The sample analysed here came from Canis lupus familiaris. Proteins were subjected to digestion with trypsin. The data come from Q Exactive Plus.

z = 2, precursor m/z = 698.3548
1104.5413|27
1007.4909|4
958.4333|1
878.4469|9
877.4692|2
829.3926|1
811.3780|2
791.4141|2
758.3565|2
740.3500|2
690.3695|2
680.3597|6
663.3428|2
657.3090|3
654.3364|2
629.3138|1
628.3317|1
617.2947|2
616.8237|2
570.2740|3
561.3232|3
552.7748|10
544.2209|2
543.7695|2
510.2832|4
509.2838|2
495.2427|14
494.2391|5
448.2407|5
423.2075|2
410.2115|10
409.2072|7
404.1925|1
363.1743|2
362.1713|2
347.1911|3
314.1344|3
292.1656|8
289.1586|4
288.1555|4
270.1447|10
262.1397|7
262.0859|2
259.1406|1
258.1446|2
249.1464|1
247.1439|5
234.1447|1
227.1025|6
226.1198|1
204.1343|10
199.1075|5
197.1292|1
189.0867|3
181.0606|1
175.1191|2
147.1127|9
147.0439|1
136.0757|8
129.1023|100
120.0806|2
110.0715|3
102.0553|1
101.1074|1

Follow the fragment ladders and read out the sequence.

Taking the precursor at m/z 698.3548 with its charge of 2+, we get a neutral mass of 1394.695 Da.

y ladder, starting at 19.018 for water plus a proton, read from the C-terminus:
y1 147.1127: +128.0949 = K
y3 347.1911: +200.0784 = possibly A + E (order not shown)
y4 448.2407: +101.0496 = T
y5 561.3232: +113.0825 = L/I
y6 690.3695: +129.0463 = E
y7 791.4141: +101.0446 = T
y8 878.4469: +87.0328 = S
y9 1007.4909: +129.0440 = E
y10 1104.5413: +97.0504 = P
Delta (MH+ - last y): 291.16 = possibly K + Y (order not shown)

Partial sequence: {291.16}PESTELT{200.0784}K. Any L could be I.

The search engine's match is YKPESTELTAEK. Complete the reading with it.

291.16: YK, 291.158 by calculation
200.0784: AE, 200.080 by calculation
Calculated mass 1394.693 Da; observed 1394.695 Da.

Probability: 99%
Peak labels:
147.1127  y(1)
347.1911  y(3)
448.2407  y(4)
561.3232  y(5)
690.3695  y(6)
791.4141  y(7)
878.4469  y(8)
1007.4909  y(9)
1104.5413  y(10)
552.7748  y(10)++
616.8237  y(11)++
292.1656  b(2)
129.1023  y(1)-H2O
258.1446  y(2)-H2O
495.2427  y(9)-H2O++
543.7695  y(10)-H2O++
314.1344  int. PES
544.2209  int. PESTE
657.3090  int. PESTEL
101.1074  immonium K
102.0553  immonium E
136.0757  immonium Y